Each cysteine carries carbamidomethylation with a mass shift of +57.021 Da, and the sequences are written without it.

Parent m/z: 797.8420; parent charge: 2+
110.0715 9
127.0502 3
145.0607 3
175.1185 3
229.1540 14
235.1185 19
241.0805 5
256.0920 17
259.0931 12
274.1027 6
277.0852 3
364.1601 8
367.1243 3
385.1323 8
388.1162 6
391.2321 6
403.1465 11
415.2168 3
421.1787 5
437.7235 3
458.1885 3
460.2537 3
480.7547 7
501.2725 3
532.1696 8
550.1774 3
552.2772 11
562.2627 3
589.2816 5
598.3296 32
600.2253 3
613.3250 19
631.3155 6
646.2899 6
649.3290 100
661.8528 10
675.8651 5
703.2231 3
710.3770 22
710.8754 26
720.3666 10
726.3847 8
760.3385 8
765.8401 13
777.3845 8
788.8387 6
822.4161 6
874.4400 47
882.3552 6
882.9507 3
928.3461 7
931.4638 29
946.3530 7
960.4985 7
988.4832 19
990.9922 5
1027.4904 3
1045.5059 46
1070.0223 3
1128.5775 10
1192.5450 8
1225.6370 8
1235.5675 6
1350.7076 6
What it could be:
1. GSEEM(+15.99)GGGPGAPHEGPL (prob. 99%)
Formula: C65H99N19O26S
Precursor mass error: -2.2 ppm
Matched intensity: 67%
Source protein: Tumor necrosis factor ligand superfamily member 11 (TNFSF11, O14788)
Location: 14-30
Organism: Homo sapiens
Measured neutral mass: 1593.669 Da
Order not fixed by the main ion series: G1-S2, E14-G15, P16-L17
Ions assigned: 649.3290 (y6), 874.4400 (y9), 1045.5059 (y12), 931.4638 (y10), 235.1185 (PH internal), 988.4832 (y11), 256.0920 (b3-H2O), 229.1540 (y2), 765.8401 (precursor-CH4SO++), 259.0931 (EE internal), 403.1465 (b4), 552.2772 (y5), 720.3666 (y7), 110.0715 (immonium H), 1192.5450 (y13), 532.1696 (b5-H2O), 385.1323 (b4-H2O), 777.3845 (y8), 364.1601 (PHE internal), 946.3530 (b11), 928.3461 (b11-H2O), 882.3552 (b11-CH4SO), 631.3155 (y6-H2O), 788.8387 (precursor-H2O++), 274.1027 (b3), 241.0805 (EE-H2O internal), 421.1787 (PHEG internal), 127.0502 (b2-H2O), 145.0607 (b2), 415.2168 (y4), 550.1774 (b5), 277.0852 (EM(+15.99) internal), 437.7235 (y9++), 600.2253 (b7-CH4SO), 1027.4904 (y12-H2O)

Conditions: The material is from Homo sapiens. Peptides were fragmented with HCD.